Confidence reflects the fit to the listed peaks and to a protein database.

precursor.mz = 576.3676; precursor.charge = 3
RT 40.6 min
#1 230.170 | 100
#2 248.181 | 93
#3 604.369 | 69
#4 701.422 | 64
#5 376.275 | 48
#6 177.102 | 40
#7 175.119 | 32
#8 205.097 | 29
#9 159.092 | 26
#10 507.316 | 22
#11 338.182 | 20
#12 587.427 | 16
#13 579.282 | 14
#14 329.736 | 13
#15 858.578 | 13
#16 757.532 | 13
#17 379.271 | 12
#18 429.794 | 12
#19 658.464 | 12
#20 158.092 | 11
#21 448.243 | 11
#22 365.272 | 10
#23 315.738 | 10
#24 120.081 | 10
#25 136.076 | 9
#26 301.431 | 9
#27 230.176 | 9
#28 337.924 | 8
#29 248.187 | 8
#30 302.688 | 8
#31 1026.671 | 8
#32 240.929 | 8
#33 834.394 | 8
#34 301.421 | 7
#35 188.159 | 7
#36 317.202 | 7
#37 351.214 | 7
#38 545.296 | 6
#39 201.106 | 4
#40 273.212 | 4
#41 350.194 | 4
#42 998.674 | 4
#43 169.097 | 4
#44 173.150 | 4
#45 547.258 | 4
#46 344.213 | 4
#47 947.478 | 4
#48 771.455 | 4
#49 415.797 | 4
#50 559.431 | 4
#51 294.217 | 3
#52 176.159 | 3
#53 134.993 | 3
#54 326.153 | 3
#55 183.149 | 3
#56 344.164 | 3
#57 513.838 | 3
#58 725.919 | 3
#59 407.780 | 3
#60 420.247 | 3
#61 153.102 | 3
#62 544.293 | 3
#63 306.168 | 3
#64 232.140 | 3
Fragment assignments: y1 376.275 | y2 507.316 | y3 604.369 | y3^2 302.688 | y4 701.422 | y4^2 351.214 | b1 587.427 | b1^2 294.217 | b2 658.464 | b2^2 329.736 | b3 757.532 | b3^2 379.271 | b4 858.578 | b4^2 429.794 | b6 1026.671 | b6^2 513.838 | a1 559.431 | a6 998.674 | internal PPM 326.153 | whole tag 230.170
Sequence: [TMT6plex]-K[TMT6plex]AVTPAPPMK[TMT6plex], 0.99
Mods: a TMT 6/10/11-plex tag on the N-terminus, a TMT 6/10/11-plex tag on K1 and a TMT 6/10/11-plex tag on K10
Chemical formula: C71[13C]12H142N15[15N]3O18S
Theoretical neutral mass: 1726.0784 Da
Precursor mass error: +1.5 ppm
Intensity explained: 48%
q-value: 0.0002
Protein's organism: Mus musculus
Observed mass: 1726.081 Da
Order not shown by the fragments: P5-A6

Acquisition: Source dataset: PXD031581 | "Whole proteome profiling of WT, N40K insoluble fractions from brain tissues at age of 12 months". Sample: Mus musculus. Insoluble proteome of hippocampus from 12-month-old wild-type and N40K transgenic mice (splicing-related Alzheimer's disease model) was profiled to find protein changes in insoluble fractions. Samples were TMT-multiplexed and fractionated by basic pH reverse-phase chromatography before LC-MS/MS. Sample details: run type: fraction series; material: hippocampus; time: 12 months of age; extract: RIPA-insoluble fraction (8 M urea, 2% SDS); tmt mix: wild type and N40K transgenic; fraction: 30. Digestion of the proteins employed trypsin. Note that the data were acquired on Q Exactive HF with HCD fragmentation.